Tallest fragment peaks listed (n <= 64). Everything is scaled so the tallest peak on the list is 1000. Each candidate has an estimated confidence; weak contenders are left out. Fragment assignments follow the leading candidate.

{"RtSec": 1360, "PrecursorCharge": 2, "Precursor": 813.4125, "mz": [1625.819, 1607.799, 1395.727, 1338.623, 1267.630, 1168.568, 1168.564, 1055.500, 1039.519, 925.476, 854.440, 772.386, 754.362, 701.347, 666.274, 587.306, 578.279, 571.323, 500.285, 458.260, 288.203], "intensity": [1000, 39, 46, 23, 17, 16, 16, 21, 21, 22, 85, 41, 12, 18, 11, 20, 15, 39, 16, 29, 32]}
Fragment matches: 288.203 (y2), 458.260 (b4), 500.285 (y4), 571.323 (y5), 587.306 (b5), 701.347 (b6), 772.386 (b7), 854.440 (y8), 925.476 (y9), 1039.519 (y10), 1055.500 (b10), 1168.564 (y11), 1267.630 (y12), 1338.623 (b13), 1395.727 (y13), 1625.819 (parent)
Plausible peptides:
#1 TEKVENAPADAPN[Deamidated]IR (confidence 0.98)
Elemental formula: C68H112N20O26
Calculated monoisotopic mass: 1624.8057 Da
Precursor error: +2.9 ppm
Bonds covered: 9 of 14
Protein's organism: Chryseobacterium nematophagum
Neutral mass: 1624.810 Da

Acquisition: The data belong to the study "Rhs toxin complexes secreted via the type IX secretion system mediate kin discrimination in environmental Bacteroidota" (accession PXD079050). The sample derives from Chryseobacterium nematophagum. The peptides come from proteins digested with trypsin. MS/MS acquired on timsTOF HT.